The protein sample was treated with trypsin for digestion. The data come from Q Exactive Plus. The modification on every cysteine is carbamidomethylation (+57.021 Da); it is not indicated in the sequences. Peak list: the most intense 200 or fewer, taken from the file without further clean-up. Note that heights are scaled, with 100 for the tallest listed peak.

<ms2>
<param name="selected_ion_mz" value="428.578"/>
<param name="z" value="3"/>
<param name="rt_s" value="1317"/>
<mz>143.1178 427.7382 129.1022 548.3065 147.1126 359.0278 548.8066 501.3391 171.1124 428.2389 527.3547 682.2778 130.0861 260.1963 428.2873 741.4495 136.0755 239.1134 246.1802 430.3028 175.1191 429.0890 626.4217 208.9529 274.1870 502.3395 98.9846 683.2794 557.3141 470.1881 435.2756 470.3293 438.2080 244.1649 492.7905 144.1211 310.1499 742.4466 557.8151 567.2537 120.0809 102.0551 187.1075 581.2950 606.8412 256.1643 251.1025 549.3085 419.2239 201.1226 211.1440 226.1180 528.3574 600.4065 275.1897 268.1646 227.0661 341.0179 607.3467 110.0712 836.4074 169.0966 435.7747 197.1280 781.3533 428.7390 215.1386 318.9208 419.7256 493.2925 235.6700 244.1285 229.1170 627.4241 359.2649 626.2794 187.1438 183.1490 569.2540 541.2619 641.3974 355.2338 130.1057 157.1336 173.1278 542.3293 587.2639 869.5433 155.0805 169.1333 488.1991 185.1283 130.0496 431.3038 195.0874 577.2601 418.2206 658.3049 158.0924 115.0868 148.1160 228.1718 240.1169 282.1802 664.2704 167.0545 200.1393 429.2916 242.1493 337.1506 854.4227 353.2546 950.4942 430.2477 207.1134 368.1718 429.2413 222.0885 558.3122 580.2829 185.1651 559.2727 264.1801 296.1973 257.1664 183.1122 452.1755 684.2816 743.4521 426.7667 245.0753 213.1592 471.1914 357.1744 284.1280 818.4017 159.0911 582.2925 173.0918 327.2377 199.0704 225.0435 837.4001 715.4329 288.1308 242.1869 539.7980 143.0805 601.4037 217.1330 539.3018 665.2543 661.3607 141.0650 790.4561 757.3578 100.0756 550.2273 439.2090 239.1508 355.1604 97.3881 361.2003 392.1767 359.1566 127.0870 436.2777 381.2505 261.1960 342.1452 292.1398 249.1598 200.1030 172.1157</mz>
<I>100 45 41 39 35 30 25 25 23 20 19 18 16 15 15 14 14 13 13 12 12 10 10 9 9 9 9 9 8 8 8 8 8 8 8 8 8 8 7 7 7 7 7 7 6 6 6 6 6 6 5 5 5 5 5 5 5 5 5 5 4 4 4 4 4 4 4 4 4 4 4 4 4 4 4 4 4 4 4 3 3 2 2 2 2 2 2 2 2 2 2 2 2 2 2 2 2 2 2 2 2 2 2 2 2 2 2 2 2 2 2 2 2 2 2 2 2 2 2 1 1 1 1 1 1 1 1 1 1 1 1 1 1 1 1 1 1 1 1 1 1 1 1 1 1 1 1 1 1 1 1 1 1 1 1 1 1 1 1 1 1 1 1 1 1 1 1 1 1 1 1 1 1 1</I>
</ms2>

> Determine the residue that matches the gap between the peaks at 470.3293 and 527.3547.
A difference of 57.0254 is observed; it matches glycine (G), residue mass 57.0215.

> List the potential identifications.
1. AVEDKDVGPLIK | 99%

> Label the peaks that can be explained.
147.1126	y1+
260.1963	y2+
187.1438	y3++
470.3293	y4+
235.6700	y4++
527.3547	y5+
264.1801	y5++
626.4217	y6+
741.4495	y7+
869.5433	y8+
435.2756	y8++
492.7905	y9++
557.3141	y10++
606.8412	y11++
171.1124	b2+
658.3049	b6+
129.1022	y1-H2O+
130.0861	y1-NH3+
242.1869	y2-H2O+
426.7667	y8-NH3++
548.3065	y10-H2O++
143.1178	a2+
127.0870	int(GP-CO)
155.0805	int(GP)
183.1490	int(PL-CO)
201.1226	int(VE-CO)
211.1440	int(PL)
227.0661	int(ED-H2O)
229.1170	int(VE)
244.1285	int(DK)
245.0753	int(ED)
268.1646	int(GPL)
359.1566	int(DKD)
381.2505	int(GPLI)
488.1991	int(EDKD)
102.0551	imm E
130.1057	y1-H2O+ isotope
144.1211	a2+ isotope
148.1160	y1+ isotope
172.1157	b2+ isotope
435.7747	y8++ isotope
436.2777	y8++ 2nd isotope
493.2925	y9++ isotope
528.3574	y5+ isotope
548.8066	y10-H2O++ isotope
549.3085	y10-H2O++ 2nd isotope
557.8151	y10++ isotope
558.3122	y10++ 2nd isotope
607.3467	y11++ isotope
627.4241	y6+ isotope
742.4466	y7+ isotope
743.4521	y7+ 2nd isotope

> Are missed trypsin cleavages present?
The count is 1, after K5.